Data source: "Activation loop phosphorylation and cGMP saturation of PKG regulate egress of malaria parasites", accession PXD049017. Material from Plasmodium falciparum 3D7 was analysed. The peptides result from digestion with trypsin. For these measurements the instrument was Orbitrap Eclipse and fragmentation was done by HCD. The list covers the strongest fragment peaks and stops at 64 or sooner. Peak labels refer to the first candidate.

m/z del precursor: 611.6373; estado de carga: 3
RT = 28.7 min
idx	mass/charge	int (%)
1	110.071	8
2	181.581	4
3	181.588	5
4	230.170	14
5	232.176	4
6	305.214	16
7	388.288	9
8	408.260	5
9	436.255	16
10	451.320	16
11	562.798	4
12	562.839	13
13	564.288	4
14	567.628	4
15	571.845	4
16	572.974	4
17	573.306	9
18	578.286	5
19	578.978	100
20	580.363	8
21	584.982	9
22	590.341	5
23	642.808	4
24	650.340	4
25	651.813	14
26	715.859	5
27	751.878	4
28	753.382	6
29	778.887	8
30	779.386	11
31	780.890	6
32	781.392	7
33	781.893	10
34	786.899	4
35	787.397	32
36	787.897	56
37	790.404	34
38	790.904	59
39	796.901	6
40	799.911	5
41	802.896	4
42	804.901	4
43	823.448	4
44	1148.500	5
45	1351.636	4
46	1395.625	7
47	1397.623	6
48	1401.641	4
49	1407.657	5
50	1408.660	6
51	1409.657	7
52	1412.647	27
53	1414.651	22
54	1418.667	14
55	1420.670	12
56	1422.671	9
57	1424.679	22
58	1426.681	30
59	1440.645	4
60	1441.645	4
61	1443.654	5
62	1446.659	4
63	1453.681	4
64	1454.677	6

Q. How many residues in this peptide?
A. Peptide length = 9 residues.

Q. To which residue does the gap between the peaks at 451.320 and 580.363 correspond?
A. The gap comes to 129.043. The residue that fits is glutamate (E), residue mass 129.043.

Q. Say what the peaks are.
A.
451.320 → y1
580.363 → y2
823.448 → y4
436.255 → b1
650.340 → y8-H3PO4++
578.286 → b7-H3PO4++
642.808 → b8-H3PO4++
408.260 → a1
578.978 → prec-H3PO4+++
110.071 → immonium H
305.214 → tag ion

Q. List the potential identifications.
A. [TMTpro]-MHS[Phospho]RNNEEK[TMTpro] [0.99]

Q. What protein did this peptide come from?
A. Sentrin-specific protease 2, putative (PF3D7_0801700, C0H4Y4), residues 1270 to 1278.

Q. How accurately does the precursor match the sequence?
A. Error in ppm: +0.2 (calculated m/z 611.6372).

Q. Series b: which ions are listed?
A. b1.